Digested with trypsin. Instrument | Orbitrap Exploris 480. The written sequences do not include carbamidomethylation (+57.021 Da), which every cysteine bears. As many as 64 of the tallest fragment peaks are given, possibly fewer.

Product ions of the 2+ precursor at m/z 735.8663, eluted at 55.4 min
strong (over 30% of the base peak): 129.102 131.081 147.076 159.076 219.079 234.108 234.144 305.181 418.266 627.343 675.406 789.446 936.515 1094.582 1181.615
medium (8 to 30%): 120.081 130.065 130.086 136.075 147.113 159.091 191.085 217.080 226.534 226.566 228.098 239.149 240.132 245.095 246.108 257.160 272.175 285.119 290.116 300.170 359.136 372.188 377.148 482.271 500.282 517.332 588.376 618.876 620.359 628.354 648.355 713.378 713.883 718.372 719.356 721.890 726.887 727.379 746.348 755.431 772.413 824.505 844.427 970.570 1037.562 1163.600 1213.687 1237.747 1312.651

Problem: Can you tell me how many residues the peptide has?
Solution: It has 15 residues.

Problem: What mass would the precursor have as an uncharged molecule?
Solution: Neutral mass = 2 × (m/z − 1.00728) = 1469.718 Da.

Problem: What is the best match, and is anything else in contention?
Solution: SAMSGTFNSAVLASK (99%)

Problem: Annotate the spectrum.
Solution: {"Imm-F": 120.08, "y1-H2O": 129.10, "y1-NH3": 130.09, "a2": 131.08, "y1": 147.11, "b2": 159.08, "int(MS-CO)": 191.09, "int(MS)": 219.08, "int(SGT-H2O)": 228.10, "y2": 234.14, "int(SGT)": 246.11, "b3": 290.12, "y3": 305.18, "b4-H2O": 359.14, "int(NSAV)": 372.19, "b4": 377.15, "y4": 418.27, "y5": 517.33, "y6": 588.38, "y7": 675.41, "y8-NH3": 772.41, "y8": 789.45, "y9": 936.52, "y10": 1037.56, "y11": 1094.58, "y12-H2O": 1163.60, "y12": 1181.62, "y13": 1312.65}

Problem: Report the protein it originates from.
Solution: EDD domain protein, DegV family (Ferpe_0426, H9UAM3), residues 98 to 112.

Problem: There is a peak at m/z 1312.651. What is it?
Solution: The annotation at m/z 1312.651 is y13, which stands for the last 13 residues (MSGTFNSAVLASK), charge 1+.

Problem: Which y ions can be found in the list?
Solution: y1, y2, y3, y4, y5, y6, y7, y8, y9, y10, y11, y12 and y13.